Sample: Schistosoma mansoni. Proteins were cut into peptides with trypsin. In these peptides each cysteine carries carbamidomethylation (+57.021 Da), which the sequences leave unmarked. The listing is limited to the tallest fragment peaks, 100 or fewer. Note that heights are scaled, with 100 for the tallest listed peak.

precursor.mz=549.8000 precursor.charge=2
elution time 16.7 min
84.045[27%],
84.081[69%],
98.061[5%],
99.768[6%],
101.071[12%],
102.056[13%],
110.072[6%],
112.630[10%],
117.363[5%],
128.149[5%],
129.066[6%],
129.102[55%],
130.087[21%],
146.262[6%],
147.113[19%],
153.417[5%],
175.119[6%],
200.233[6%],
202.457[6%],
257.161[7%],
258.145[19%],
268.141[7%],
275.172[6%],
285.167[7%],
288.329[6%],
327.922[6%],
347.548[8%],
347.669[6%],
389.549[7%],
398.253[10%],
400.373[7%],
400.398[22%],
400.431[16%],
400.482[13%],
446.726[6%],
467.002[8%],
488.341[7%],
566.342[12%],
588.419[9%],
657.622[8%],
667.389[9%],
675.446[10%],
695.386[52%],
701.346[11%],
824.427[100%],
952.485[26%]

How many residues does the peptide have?
A total of 9 residues.

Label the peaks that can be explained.
y1 = 147.113, y2 = 275.172, y6 = 701.346, b2 = 285.167, b3 = 398.253, b5 = 566.342, b6 = 695.386, b7 = 824.427, b8 = 952.485, y1-H2O = 129.102, y1-NH3 = 130.087, y2-H2O = 257.161, y2-NH3 = 258.145, b2-NH3 = 268.141, a1 = 101.071, a6 = 667.389, imm. E-H2O = 84.045, imm. K-NH3 = 84.081, imm. E = 102.056

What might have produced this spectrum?
QRIPAEEQK
Match confidence: confident, 99%

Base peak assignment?
The annotation at m/z 824.427 is b7, which stands for the first 7 residues (QRIPAEE), charge 1+.

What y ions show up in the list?
y1, y2 and y6.

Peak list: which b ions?
b2, b3, b5, b6, b7 and b8.